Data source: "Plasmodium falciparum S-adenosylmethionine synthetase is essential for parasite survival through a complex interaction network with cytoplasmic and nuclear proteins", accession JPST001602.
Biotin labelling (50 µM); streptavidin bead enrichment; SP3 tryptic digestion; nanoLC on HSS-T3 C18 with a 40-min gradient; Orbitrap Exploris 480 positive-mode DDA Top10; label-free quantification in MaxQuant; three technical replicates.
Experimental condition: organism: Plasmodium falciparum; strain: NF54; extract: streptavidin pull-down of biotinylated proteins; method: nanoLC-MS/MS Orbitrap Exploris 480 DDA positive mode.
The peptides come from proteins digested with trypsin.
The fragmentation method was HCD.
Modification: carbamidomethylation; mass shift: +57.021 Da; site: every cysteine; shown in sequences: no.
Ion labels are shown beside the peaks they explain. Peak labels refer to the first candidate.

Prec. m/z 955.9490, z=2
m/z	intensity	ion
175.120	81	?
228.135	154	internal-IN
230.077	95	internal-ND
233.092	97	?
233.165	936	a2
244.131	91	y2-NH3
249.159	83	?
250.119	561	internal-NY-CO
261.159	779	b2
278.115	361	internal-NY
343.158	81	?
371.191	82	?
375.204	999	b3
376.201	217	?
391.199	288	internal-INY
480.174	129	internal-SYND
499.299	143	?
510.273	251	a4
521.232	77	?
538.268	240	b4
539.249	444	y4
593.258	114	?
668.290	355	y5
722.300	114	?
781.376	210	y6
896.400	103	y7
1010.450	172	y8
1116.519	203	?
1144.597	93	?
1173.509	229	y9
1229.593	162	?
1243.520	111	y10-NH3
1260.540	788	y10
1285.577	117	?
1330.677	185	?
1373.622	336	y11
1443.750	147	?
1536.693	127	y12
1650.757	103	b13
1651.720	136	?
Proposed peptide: FINYISYNDIEYDNK [0.99]
Modifications: none
Explained intensity: 79%
Bond coverage: 11 of 14